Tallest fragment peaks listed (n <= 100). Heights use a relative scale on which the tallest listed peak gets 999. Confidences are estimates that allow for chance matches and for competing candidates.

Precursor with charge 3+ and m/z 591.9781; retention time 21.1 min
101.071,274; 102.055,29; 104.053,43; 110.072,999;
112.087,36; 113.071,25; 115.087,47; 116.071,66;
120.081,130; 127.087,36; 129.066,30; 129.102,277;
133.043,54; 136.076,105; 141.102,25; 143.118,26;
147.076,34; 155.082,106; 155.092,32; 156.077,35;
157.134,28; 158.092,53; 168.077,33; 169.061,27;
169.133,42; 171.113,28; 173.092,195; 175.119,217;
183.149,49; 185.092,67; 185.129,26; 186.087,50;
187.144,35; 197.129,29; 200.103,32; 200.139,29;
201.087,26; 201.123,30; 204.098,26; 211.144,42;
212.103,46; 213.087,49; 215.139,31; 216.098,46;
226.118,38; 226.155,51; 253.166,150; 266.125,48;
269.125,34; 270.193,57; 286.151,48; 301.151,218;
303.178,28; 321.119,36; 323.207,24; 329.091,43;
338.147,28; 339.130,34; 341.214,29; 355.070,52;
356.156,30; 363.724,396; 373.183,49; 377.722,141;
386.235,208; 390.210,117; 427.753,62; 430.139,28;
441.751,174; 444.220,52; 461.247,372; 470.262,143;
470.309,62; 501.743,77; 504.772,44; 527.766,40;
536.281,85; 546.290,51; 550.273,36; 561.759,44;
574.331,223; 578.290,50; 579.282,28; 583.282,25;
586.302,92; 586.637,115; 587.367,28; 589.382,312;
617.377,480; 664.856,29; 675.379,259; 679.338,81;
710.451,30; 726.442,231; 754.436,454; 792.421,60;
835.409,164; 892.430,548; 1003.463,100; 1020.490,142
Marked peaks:
175.119: y1
303.178: y2
390.210: y3
461.247: y4
574.331: y5
675.379: y6
835.409: y7
892.430: y8
1020.490: y9
579.282: y10^2+
270.193: b2
470.309: b4
617.377: b5
754.436: b6
377.722: b6^2+
441.751: b7^2+
470.262: b8^2+
550.273: b9^2+
158.092: y1-17
286.151: y2-17
373.183: y3-17
444.220: y4-17
1003.463: y9-17
501.743: y9-18^2+
253.166: b2-17
127.087: b2-17^2+
589.382: a5
726.442: a6
586.302: prec-17^3+
157.134: internal IA-28
185.129: internal IA
186.087: internal QG
187.144: internal TI-28
197.129: internal TI-18
201.123: internal LS
215.139: internal TI
216.098: internal SQ
266.125: internal HQ
101.071: imm(Q)
110.072: imm(H)
112.087: imm(R-17)
120.081: imm(F)
133.043: imm(C(cam))
586.637: prec-17^3+ M+1
Ranking:
1. LRLSFHQGC(cam)TIASQR [99%]
Modifications: carbamidomethylation on C9; Elemental formula: C75H124N26O22S; Monoisotopic mass: 1772.9104 Da; Error: +1.2 ppm; Bonds covered: 12 of 14; Protein: CD70 antigen (CD70, P32970); Residues: 143-157; Protein's organism: Homo sapiens; Order taken from the database: L1-R2, L3-S4

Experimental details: Derived from Homo sapiens. HLA-DQ was affinity purified with anti-DQ antibody SPV-L3, and peptides were acid eluted and desalted on C18 tips. Analysis used nano-LC on a PepMap C18 15 cm column with a 45 min gradient, Q Exactive data-dependent MS/MS, and MaxQuant label-free quantification. Sample details: strain: EBV-transformed B-lymphoblastoid cell line; material: cells; medium: RPMI with 10% fetal calf serum; extract: HLA-DQ bound peptides, anti-DQ affinity purification and acid elution; method: nano-LC C18, Q Exactive data-dependent acquisition, positive mode. The spectra were recorded with HCD fragmentation.